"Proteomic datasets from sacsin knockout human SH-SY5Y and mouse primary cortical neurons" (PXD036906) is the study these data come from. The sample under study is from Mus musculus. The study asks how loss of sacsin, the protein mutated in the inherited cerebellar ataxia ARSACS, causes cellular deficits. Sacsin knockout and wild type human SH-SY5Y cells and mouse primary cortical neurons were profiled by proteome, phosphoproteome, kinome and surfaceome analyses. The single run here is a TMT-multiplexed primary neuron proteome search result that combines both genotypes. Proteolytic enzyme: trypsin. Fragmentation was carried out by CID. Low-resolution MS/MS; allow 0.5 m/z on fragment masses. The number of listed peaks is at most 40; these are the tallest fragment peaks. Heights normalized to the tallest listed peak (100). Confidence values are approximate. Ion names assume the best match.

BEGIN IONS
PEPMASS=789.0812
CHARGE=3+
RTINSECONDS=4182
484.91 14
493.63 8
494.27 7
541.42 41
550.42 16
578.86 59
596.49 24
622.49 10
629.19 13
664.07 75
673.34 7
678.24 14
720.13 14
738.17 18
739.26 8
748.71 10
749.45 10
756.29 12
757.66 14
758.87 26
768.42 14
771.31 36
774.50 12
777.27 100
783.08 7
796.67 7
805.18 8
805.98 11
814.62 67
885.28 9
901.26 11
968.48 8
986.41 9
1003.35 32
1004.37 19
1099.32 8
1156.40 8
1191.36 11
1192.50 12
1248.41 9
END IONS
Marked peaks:
| m/z | ion |
|---|---|
| 738.17 | y4 |
| 756.29 | b5 |
| 550.42 | b8(2+) |
| 1156.40 | b9 |
| 578.86 | b9(2+) |
| 622.49 | b10(2+) |
| 664.07 | b11(2+) |
| 814.62 | b14(2+) |
| 596.49 | y9-H2O(2+) |
| 796.67 | y13-H2O(2+) |
| 968.48 | b7-H2O |
| 986.41 | b7 or b17-H2O(2+) |
| 783.08 | parent-H2O(3+) |
| 739.26 | y4+i |
Call: [TMT6plex]-NLEAVETLGST[Dehydrated]STIC[Carbamidomethyl]SDK[TMT6plex]
Estimated confidence: 10%
Could also be: [TMT6plex]-NLEAVETLGSTS[Dehydrated]TIC[Carbamidomethyl]SDK[TMT6plex] (10%); [TMT6plex]-NLEAVETLGSTST[Dehydrated]IC[Carbamidomethyl]SDK[TMT6plex] (10%); [TMT6plex]-NLEAVETLGS[Dehydrated]TSTIC[Carbamidomethyl]SDK[TMT6plex] (5%)
Observed mass: 2364.222 Da